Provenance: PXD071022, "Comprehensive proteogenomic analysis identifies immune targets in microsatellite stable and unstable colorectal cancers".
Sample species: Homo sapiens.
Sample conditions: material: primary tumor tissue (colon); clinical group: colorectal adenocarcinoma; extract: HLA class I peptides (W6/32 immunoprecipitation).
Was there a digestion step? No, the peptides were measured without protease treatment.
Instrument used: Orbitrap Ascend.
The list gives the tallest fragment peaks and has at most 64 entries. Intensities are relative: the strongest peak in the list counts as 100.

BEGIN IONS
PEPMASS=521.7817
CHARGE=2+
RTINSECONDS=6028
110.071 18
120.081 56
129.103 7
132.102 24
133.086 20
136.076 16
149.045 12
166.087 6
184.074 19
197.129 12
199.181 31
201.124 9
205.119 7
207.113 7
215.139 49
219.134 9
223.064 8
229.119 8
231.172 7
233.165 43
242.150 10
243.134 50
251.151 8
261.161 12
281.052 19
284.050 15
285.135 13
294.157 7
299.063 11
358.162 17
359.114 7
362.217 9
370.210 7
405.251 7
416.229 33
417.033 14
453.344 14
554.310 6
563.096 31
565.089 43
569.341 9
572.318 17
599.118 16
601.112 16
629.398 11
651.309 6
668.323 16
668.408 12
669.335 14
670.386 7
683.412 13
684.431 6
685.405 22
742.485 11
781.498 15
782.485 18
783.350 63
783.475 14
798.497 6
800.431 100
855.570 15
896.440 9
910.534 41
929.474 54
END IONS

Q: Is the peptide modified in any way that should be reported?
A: No, none to report.

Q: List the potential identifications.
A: IEDLGVHFL (almost certain)

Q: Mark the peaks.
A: y1 = 132.102 | y3 = 416.229 | y5 = 572.318 | y6 = 685.405 | y7 = 800.431 | y8 = 929.474 | b2 = 243.134 | b3 = 358.162 | y2-H2O = 261.161 | a2 = 215.139 | GVH internal = 294.157 | immonium H = 110.071 | immonium F = 120.081

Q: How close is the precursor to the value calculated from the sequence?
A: The calculated m/z comes out at 521.7820, for an error of -0.6 ppm.

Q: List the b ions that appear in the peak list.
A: b2 and b3.